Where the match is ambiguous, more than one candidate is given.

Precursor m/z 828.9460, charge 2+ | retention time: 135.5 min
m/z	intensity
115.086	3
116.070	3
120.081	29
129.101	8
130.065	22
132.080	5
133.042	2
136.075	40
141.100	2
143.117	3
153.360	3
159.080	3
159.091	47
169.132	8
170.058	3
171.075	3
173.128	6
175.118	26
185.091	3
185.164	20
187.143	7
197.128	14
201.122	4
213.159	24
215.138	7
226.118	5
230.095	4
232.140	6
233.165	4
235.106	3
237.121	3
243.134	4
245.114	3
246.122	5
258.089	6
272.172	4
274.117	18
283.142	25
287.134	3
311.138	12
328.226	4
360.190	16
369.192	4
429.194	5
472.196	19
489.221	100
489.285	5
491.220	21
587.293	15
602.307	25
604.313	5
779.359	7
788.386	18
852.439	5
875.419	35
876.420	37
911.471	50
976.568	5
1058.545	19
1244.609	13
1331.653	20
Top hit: VLLSWFPNIPWER
Probability correct: 0.99
Molecular formula: C82H117N19O18
Precursor mass error: -3.0 ppm
Residues whose order the peaks leave open: V1-L2, P7-I9, P10-E12
Ion assignments:
ion	m/z
imm. F	120.081
imm. W	159.091
y(1)	175.118
a(2)	185.164
b(2)	213.159
y(2)-NH3	287.134
y(4)	587.293
y(7)	911.471
y(8)	1058.545
y(9)	1244.609
y(10)	1331.653
Probable co-eluting peptide: YFSPVYLFDDGSTISWIPC[Carbamidomethyl]GR [z=3] - y(2) 232.140, b(2) 311.138, y(4) 489.221, y(5) 602.307, y(6) 788.386, y(7) 875.419

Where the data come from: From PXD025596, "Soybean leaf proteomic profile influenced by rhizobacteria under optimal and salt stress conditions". Source organism: Glycine max. Conditions of this sample: material: leaf; setting: growth chamber, vermiculite; time: 28 days after planting. Proteins were subjected to digestion with trypsin. Acquisition was done on Q Exactive HF.